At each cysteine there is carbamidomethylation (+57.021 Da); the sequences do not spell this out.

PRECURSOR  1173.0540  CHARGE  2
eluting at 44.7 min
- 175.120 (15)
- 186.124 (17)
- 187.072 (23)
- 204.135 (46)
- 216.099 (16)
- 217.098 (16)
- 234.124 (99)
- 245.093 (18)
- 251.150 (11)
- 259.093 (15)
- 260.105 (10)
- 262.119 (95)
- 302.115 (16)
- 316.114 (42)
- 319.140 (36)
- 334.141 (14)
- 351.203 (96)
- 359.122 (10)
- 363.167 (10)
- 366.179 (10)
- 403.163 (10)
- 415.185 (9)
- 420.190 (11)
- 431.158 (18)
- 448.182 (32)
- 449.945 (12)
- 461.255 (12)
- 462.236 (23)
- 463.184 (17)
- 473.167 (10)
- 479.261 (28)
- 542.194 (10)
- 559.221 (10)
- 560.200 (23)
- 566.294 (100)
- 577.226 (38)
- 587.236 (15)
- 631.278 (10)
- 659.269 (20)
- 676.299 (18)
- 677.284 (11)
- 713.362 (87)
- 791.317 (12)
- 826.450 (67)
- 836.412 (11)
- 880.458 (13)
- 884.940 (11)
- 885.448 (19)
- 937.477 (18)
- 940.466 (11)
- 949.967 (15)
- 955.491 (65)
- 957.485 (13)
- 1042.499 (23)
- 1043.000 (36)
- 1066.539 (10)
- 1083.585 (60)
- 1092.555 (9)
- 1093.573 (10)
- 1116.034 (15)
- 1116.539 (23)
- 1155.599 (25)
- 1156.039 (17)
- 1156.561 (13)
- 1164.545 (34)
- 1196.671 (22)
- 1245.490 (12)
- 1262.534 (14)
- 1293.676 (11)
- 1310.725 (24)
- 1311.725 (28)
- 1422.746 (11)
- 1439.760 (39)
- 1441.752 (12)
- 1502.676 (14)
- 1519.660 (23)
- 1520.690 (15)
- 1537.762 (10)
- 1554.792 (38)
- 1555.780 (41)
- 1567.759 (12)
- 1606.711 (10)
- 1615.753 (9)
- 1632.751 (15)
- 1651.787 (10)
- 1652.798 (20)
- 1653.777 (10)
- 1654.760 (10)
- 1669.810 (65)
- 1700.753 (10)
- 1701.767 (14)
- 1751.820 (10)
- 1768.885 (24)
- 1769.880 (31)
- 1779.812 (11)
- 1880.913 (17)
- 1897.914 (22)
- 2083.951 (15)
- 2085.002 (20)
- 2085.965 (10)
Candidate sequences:
1. NFGEEVDDENLKELFSQFGK: confident, 99%
Molecular formula: C104H153N25O37 | Monoisotopic mass: 2344.0859 Da | Mass error: +3.2 ppm | Bond coverage: 18 of 19 | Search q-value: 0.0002 | Observed mass: 2344.093 Da | Order not shown by the fragments: G19-K20
Assigned peaks:
186.124,y2-H2O
187.072,internal GE
204.135,y2
216.099,internal SQ
234.124,a2
245.093,b2-NH3
259.093,internal EE
262.119,b2
302.115,b3-NH3
316.114,internal GEE
319.140,b3
334.141,internal FGE
351.203,y3
359.122,internal DEN
363.167,internal FSQ
415.185,internal GEEV
420.190,a4
431.158,b4-NH3
448.182,b4
461.255,y4-H2O
462.236,y4-NH3
463.184,internal FGEE
479.261,y4
559.221,b5-H2O
560.200,b5-NH3
566.294,y5
577.226,b5
659.269,b6-NH3
676.299,b6
713.362,y6
791.317,b7
826.450,y7
884.940,y15²⁺
885.448,y15²⁺ M+1
937.477,y8-H2O
940.466,y16-H2O²⁺
955.491,y8
1042.499,y18²⁺
1043.000,y18²⁺ M+1
1083.585,y9
1116.034,y19²⁺
1116.539,y19²⁺ M+1
1164.545,precursor-NH3²⁺
1196.671,y10
1245.490,b11-NH3
1262.534,b11
1293.676,y11-NH3
1310.725,y11
1311.725,y11 M+1
1422.746,y12-NH3
1439.760,y12
1519.660,b13
1537.762,y13-NH3
1554.792,y13
1632.751,b14
1651.787,y14-H2O
1652.798,y14-NH3
1669.810,y14
1751.820,a15
1768.885,y15
1769.880,y15 M+1
1779.812,b15
1880.913,y16-NH3
1897.914,y16

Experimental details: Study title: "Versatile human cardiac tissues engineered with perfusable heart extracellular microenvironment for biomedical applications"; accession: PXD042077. Sample source (organism): Sus scrofa domesticus. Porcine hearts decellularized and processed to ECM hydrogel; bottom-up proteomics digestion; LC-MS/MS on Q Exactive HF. Experimental condition: material: decellularized heart extracellular matrix hydrogel. The sample was digested using trypsin. Fragment spectra were generated by HCD and measured on Q Exactive HF.